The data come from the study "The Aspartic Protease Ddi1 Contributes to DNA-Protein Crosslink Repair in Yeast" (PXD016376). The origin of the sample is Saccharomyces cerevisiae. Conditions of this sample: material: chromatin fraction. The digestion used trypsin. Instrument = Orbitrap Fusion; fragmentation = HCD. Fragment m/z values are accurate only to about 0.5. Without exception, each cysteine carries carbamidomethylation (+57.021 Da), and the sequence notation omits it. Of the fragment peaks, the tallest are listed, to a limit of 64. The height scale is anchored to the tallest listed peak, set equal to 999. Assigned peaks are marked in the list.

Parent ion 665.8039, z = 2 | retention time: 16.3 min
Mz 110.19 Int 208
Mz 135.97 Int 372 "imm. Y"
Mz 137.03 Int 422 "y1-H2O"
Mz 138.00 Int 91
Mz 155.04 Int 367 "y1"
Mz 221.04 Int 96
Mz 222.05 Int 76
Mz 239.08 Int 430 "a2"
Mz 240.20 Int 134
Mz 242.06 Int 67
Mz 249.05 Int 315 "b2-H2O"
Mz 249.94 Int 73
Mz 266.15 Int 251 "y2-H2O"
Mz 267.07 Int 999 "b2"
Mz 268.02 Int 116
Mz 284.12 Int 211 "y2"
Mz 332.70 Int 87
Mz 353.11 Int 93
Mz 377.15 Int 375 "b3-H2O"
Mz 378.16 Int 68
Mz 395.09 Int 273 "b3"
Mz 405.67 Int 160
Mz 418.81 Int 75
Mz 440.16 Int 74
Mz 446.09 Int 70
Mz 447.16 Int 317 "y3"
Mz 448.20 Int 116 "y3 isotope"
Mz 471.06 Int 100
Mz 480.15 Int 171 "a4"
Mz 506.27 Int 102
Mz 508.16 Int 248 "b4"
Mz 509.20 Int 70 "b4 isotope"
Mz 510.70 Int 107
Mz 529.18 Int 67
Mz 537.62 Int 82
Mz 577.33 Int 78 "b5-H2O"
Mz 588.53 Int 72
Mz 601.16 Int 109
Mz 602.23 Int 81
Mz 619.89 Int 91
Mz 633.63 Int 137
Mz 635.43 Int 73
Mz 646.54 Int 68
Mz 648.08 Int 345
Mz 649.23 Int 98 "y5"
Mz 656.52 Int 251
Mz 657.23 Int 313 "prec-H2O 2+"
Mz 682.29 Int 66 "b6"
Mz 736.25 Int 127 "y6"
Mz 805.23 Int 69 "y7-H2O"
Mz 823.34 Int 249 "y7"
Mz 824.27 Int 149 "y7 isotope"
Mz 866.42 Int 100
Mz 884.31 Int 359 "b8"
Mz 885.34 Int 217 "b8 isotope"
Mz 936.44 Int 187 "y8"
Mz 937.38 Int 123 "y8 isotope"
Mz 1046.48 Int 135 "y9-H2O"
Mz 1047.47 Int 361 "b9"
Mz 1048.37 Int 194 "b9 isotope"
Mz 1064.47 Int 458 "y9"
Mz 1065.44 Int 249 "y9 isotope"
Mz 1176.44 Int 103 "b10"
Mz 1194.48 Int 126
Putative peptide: HEQLSSSDYEK(+8)
Reliability: 0.99
PTMs: a heavy SILAC label on K11 | Elemental formula: C49[13C]6H83N13[15N]2O23 | Calculated mass: 1329.5928 Da | Precursor mass error: +0.3 ppm | Backbone bonds with an ion: 8 of 10 | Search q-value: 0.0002 | From protein: Protein MLP1 (MLP1, Q02455) | Neutral mass: 1329.593 Da | Stretches of unproven order: H1-E2, S7-D8